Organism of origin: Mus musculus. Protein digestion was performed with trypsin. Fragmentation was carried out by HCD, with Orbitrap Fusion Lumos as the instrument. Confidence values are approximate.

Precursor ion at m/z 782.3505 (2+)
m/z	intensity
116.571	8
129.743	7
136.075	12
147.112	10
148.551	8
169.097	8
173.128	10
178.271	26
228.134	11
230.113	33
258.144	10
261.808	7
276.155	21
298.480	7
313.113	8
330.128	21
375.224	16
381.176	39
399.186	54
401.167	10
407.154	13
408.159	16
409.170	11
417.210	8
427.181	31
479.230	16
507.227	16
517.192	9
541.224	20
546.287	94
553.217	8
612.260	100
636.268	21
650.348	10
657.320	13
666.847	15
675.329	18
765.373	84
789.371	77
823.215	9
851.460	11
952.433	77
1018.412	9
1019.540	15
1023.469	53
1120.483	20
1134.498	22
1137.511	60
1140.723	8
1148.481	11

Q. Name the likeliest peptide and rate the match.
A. [Gln->pyro-Glu]-QDSINAYNEPNSTK (0.99)

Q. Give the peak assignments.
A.
- 136.075: imm(Y)
- 147.112: y1
- 228.134: internal IN
- 399.186: a4
- 407.154: internal YNE
- 409.170: b4-H2O
- 427.181: b4
- 541.224: b5
- 546.287: y5
- 612.260: b6
- 657.320: y6-H2O
- 675.329: y6
- 789.371: y7
- 952.433: y8
- 1018.412: b9
- 1023.469: y9
- 1120.483: y10-NH3
- 1137.511: y10

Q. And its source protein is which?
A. SWI/SNF-related matrix-associated actin-dependent regulator of chromatin subfamily A member 5 (Smarca5, Q91ZW3), residues 538 to 551.